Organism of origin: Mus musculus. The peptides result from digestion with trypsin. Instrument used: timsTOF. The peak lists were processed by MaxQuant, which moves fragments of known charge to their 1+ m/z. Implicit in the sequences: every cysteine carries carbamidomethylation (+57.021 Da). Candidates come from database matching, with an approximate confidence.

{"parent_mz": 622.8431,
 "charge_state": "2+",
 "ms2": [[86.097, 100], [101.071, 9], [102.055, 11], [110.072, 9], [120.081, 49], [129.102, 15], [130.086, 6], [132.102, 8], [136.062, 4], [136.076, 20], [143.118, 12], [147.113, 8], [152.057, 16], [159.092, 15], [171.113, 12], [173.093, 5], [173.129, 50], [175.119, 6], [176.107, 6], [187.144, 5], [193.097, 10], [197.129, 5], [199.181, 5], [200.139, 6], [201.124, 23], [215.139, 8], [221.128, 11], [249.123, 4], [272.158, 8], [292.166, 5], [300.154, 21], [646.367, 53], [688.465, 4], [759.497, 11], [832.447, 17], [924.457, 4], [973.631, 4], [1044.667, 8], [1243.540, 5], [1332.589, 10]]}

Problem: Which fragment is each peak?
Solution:
| m/z | ion |
|---|---|
| 175.12 | y1 +R |
| 646.37 | y6 |
| 832.45 | y7 +W |
| 171.11 | b2 +LG |
| 300.15 | b3 +E |
| 143.12 | a2 |
| 272.16 | a3 |
| 86.10 | immonium L/I |
| 102.06 | immonium E |
| 120.08 | immonium F |
| 159.09 | immonium W |

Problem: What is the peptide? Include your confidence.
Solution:
  LGELWPLFGGR	99%